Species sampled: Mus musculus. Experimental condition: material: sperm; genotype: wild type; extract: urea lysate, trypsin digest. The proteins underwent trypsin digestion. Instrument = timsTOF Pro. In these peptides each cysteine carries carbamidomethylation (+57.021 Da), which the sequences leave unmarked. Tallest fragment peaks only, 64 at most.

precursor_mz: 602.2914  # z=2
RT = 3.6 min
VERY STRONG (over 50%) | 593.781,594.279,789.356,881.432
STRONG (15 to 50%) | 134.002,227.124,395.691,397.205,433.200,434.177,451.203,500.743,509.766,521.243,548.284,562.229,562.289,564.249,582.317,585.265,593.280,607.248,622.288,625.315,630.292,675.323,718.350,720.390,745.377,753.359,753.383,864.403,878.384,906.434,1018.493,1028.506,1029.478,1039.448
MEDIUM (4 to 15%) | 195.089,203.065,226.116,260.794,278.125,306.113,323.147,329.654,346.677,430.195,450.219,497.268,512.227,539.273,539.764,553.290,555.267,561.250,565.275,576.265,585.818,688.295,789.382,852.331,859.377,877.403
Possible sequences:
- QGHQQLDSYK - 99%
Modifications: none
Elemental formula: C51H78N16O18
Calculated mass: 1202.5680 Da
Precursor mass error: +0.2 ppm
Explained intensity: 52%
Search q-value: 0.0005
Protein match: Ubiquitin-like modifier-activating enzyme 1 (Uba1, Q02053)
Protein positions: 914-923
Cleavage: one end was not made by the enzyme
Order not fixed by the main ion series: Q1-G2, S8-K10
Marked peaks: int(DS) 203.065, b3+ 323.147, b6++ 346.677, y3+ 397.205, b4-H2O+ 433.200, b4-NH3+ 434.177, b4+ 451.203, y8-H2O++ 500.743, y4+ 512.227, b5-H2O+ 561.250, b5-NH3+ 562.229, prec-H2O++ 593.280, prec-NH3++ 593.781, prec-NH3++ isotope 594.279, y5+ 625.315, b6-NH3+ 675.323, y6+ 753.383, b7-H2O+ 789.356, y7-NH3+ 864.403, y7+ 881.432, y8+ 1018.493, b9-H2O+ 1039.448